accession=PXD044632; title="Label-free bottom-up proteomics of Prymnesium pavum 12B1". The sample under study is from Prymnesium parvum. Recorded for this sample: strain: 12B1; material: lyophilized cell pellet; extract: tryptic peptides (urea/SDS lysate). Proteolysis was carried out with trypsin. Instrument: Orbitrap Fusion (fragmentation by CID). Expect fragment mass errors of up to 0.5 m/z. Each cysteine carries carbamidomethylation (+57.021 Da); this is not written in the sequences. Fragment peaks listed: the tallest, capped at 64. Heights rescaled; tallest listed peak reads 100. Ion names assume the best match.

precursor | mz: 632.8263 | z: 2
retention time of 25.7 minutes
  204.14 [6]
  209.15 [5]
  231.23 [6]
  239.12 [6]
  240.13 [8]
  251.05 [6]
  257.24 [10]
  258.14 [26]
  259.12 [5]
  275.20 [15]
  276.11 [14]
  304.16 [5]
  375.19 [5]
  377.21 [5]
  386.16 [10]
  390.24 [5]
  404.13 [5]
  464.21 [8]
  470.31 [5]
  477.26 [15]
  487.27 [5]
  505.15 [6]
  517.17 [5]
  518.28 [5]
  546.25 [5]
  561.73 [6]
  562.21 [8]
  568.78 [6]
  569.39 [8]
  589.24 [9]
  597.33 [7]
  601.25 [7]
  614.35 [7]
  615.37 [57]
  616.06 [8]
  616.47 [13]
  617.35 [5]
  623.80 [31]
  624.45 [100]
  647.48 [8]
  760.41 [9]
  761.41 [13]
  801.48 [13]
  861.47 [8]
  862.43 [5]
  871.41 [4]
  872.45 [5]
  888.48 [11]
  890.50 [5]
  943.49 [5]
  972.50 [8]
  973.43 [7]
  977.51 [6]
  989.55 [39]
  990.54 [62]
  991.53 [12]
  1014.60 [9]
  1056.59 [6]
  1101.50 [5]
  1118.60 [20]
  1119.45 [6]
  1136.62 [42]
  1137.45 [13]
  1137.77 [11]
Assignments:
y2-H2O	257.24
y2-NH3 or b2-H2O	258.14
y2	275.20
b3	377.21
y3-H2O	386.16
y3	404.13
a4	477.26
b4-H2O	487.27
y9++	568.78
y5-NH3	614.35
precursor-H2O++	623.80
y6	760.41
b7	861.47
b7 isotope	862.43
y7-NH3	871.41
y7	888.48
b8-H2O or y8-NH3	972.50
y8	989.55
b8	990.54
b8 isotope	991.53
b9-NH3	1101.50
b9	1118.60
b9 isotope	1119.45
y9	1136.62
y9 isotope	1137.45
Likeliest peptide: KFTQENLEQK
Match probability: 99%
Mods: none
Formula: C55H89N15O19
Theoretical neutral mass: 1263.6459 Da
Mass error: -6.2 ppm
Matched intensity: 48%
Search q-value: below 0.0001
Precursor neutral mass: 1263.638 Da